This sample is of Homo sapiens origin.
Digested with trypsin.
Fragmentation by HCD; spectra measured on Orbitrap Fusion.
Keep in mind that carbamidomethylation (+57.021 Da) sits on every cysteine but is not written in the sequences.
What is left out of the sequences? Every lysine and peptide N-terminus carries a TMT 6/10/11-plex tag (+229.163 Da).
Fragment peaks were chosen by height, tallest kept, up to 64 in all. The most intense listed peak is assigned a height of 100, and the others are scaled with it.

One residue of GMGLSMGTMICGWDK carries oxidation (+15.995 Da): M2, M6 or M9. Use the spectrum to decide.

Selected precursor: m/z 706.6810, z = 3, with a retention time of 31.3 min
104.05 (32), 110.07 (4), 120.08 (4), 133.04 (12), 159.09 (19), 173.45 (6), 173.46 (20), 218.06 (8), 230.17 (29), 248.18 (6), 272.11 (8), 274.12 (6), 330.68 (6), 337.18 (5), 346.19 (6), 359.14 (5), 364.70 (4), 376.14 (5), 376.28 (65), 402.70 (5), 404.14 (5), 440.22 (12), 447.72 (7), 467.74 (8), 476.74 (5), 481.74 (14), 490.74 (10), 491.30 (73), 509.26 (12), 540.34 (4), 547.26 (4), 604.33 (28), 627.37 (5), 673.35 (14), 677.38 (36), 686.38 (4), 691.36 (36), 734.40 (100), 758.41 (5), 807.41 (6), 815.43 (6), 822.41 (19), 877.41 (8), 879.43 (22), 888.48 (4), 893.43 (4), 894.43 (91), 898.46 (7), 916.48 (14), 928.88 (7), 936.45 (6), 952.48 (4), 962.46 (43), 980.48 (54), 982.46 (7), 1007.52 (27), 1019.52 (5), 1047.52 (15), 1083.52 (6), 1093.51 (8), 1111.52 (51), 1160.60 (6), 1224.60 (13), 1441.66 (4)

The modified site is M2, giving GM[+15.9949]GLSMGTMICGWDK. A modification at M2 accounts for b4+ at 604.33 and b5+ at 691.36, whereas one at M6 does not. Modification at M2 explains b4+ at 604.33, b5+ at 691.36 and b8+ at 980.48; modification at M9 does not.

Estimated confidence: secure
Annotation:
Imm-M 104.05
Imm-C(cam) 133.04
Imm-W 159.09
CG internal 218.06
tag ion 230.17
IC internal 274.12
y3-NH3++ 330.68
y1+ 376.28
CGW internal 404.14
y5++ 447.72
y2+ 491.30
b4-CH4SO+ 540.34
b4+ 604.33
b5-CH4SO+ 627.37
b5-H2O+ 673.35
y3+ 677.38
b5+ 691.36
y4+ 734.40
b6-CH4SO+ 758.41
b7-CH4SO+ 815.43
b6+ 822.41
y5-NH3+ 877.41
b7+ 879.43
y5+ 894.43
b8-CH4SO+ 916.48
a8+ 952.48
b8-H2O+ 962.46
b8+ 980.48
y6+ 1007.52
b9-CH4SO+ 1047.52
a9+ 1083.52
b9-H2O+ 1093.51
b9+ 1111.52
b10-CH4SO+ 1160.60
b10+ 1224.60
b12+ 1441.66